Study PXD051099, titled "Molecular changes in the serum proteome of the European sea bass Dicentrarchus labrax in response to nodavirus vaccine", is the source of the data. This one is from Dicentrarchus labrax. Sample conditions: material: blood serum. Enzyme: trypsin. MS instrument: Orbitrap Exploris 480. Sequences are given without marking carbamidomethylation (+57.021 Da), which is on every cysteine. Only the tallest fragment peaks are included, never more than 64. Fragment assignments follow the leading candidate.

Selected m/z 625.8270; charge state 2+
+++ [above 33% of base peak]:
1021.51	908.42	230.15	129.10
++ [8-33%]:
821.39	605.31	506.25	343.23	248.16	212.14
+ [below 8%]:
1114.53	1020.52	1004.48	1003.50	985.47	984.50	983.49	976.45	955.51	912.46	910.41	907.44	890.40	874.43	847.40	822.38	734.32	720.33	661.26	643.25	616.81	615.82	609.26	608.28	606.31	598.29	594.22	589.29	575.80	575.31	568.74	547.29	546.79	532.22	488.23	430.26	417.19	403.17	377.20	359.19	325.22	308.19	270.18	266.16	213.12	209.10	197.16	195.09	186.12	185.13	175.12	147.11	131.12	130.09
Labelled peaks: 147.11 y1, 248.16 y2, 377.20 y3, 506.25 y4, 605.31 y5, 821.39 y7, 908.42 y8, 1021.51 y9, 575.31 y10++, 230.15 b2, 343.23 b3, 266.16 b5++, 1003.50 b9, 129.10 y1-H2O, 130.09 y1-NH3, 359.19 y3-H2O, 488.23 y4-H2O, 890.40 y8-H2O, 1004.48 y9-NH3, 212.14 b2-H2O, 213.12 b2-NH3, 325.22 b3-H2O
Possible sequences:
#1 TKISTN[Deamidated]VEETK - 0.98
Modifications: deamidation on N6
Molecular formula: C52H91N13O22
Precursor error: -0.6 ppm
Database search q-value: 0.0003
Source protein: Apolipoprotein A-I (LOC127362115, A0A8P4GDQ8)
Organism: Dicentrarchus labrax
Observed mass: 1249.639 Da